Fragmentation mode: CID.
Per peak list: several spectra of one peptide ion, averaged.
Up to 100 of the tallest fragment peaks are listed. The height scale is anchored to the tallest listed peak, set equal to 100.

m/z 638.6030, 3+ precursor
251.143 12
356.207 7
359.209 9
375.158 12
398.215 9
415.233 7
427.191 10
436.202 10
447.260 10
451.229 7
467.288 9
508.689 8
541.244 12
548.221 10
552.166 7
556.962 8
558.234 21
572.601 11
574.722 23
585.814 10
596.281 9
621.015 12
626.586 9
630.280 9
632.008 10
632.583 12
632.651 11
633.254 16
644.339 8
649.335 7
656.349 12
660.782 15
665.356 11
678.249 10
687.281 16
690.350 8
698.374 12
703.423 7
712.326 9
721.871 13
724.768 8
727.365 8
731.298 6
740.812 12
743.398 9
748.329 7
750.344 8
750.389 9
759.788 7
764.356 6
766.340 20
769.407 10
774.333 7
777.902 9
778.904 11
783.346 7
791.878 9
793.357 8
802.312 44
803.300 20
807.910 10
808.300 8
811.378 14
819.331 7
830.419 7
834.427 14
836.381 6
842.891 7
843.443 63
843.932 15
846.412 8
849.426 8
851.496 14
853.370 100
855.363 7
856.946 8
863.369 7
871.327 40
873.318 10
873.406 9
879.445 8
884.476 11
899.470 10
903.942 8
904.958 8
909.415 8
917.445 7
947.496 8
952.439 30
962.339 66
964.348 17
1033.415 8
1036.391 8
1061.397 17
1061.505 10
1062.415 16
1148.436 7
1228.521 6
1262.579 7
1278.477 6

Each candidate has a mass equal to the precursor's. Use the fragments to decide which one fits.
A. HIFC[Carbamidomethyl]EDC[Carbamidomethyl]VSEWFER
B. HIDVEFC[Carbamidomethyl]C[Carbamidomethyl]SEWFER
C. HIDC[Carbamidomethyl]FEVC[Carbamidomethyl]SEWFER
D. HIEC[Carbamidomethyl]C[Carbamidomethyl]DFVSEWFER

Candidate A. Counting the matched b and y ions gives 14 for A, 9 for B, 9 for C and 10 for D.

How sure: 99%
Interpreted peaks: 251.143 (b2), 375.158 (y5-NH3^2+), 398.215 (b3), 427.191 (y6^2+), 451.229 (y3), 548.221 (y8-NH3^2+), 552.166 (int FC[Carbamidomethyl]ED), 558.234 (b4), 574.722 (b9^2+), 632.583 (precursor-H2O^3+), 687.281 (b5), 748.329 (y5-H2O), 766.340 (y5), 802.312 (b6), 853.370 (y6), 952.439 (y7), 962.339 (b7), 1033.415 (a8), 1061.397 (b8), 1062.415 (b8 isotope), 1148.436 (b9)